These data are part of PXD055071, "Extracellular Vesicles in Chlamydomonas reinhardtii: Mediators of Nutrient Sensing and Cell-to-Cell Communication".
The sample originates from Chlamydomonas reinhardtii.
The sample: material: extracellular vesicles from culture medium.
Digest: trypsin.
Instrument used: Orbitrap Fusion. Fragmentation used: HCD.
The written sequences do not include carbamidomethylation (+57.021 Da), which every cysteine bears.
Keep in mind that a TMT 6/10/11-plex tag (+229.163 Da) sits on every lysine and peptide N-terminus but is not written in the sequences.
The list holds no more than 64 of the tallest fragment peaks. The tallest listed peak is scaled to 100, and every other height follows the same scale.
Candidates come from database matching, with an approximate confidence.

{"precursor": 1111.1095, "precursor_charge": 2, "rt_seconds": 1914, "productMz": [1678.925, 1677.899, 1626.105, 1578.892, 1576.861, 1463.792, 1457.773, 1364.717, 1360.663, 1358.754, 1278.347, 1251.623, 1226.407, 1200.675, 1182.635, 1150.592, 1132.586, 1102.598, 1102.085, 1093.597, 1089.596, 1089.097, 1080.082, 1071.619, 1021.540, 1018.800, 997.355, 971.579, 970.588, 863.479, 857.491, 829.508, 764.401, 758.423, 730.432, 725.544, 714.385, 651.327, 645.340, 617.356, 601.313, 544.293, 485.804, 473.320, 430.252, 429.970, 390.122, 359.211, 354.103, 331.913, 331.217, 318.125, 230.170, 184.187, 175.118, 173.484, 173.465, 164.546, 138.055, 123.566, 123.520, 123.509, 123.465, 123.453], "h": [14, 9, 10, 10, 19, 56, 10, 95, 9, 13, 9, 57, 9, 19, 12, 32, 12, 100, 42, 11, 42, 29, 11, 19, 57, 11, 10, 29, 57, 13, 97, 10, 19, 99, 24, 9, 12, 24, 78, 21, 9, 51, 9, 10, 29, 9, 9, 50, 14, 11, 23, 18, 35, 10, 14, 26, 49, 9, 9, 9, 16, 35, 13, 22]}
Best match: EANTLVLTEGTVLGGGAFSR, 99%
Theoretical neutral mass: 2220.1953 Da
Cleavages seen: 13 of 19
Measured neutral mass: 2220.204 Da
Order not shown by the fragments: G10-T11, G14-S19
Explained peaks:
175.118 → y1
651.327 → y7
764.401 → y8
863.479 → y9
1021.540 → y11
1150.592 → y12
1251.623 → y13
1364.717 → y14
1463.792 → y15
1576.861 → y16
1677.899 → y17
359.211 → b1
430.252 → b2
544.293 → b3
645.340 → b4
758.423 → b5
857.491 → b6
970.588 → b7
1071.619 → b8
1200.675 → b9
1358.754 → b11
1132.586 → y12-H2O
1182.635 → b9-H2O
331.217 → a1
730.432 → a5
1102.085 → precursor-H2O++
1102.598 → precursor-NH3++
230.170 → whole tag